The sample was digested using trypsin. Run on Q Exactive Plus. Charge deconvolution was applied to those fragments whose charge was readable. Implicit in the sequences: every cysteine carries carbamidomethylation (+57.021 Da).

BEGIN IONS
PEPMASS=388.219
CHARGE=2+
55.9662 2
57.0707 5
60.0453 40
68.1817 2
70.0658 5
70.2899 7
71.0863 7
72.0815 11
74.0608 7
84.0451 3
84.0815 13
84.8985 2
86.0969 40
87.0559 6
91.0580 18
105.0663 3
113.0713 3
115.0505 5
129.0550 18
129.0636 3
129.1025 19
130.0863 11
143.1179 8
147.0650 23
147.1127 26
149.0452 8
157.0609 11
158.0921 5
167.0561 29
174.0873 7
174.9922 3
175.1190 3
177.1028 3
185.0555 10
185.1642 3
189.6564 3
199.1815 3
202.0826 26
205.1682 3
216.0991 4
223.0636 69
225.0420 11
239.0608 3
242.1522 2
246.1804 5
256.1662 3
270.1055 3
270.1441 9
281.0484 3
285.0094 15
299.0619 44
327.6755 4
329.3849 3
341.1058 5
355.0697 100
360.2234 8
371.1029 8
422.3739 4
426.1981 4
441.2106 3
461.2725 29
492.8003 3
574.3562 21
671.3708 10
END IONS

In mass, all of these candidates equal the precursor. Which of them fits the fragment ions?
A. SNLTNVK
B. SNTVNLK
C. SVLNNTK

Answer: A (SNLTNVK). b and y ions matched: 6 for A, 3 for B and 1 for C.

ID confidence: 99%
Fragment matches: a1 (60.0453), imm L/I (86.0969), y4 (461.2725), b2 (202.0826), y1 (147.1127), y5 (574.3562), y1-H2O (129.1025), imm K-NH3 (84.0815), imm V (72.0815), y1-NH3 (130.0863), b2-NH3 (185.0555), y6-NH3 (671.3708), y3 (360.2234), imm T (74.0608), a2 (174.0873), imm N (87.0559), y2 (246.1804)